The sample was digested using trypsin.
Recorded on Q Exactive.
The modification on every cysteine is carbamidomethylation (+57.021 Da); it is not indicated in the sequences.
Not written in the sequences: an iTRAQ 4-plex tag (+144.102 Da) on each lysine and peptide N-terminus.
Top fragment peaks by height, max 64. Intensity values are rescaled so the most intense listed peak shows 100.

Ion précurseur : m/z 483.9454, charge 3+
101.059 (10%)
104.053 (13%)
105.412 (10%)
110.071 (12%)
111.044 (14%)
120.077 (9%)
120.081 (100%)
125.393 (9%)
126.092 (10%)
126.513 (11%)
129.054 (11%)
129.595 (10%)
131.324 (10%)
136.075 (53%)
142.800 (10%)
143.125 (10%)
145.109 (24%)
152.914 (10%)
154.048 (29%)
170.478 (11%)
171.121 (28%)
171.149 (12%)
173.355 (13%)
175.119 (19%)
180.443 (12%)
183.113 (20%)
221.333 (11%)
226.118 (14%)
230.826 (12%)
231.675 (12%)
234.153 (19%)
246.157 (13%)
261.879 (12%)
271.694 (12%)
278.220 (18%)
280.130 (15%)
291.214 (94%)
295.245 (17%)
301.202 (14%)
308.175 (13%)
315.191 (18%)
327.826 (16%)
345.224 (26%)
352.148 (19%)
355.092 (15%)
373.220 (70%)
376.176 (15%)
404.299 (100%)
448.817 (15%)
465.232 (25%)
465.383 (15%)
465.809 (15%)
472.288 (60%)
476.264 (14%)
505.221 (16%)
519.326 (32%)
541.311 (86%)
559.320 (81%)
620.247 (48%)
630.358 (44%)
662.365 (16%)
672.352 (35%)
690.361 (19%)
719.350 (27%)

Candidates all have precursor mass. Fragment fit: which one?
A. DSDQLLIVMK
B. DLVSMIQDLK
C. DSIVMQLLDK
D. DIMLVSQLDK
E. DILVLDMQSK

It's B: DLVSMIQDLK. Matching b and y ions: 1 for A, 7 for B, 4 for C, 3 for D and 2 for E.

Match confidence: 99%
Peak labels: 404.30: y(2) | 291.21: y(1) | 541.31: b(4)-18 | 559.32: b(4) | 373.22: b(2) | 472.29: b(3) | 630.36: y(4)-17 | 672.35: b(5)-18 | 519.33: y(3) | 345.22: a(2) | 145.11: whole tag | 690.36: b(5) | 315.19: y(4)-18^2 | 662.37: a(5) | 104.05: imm. M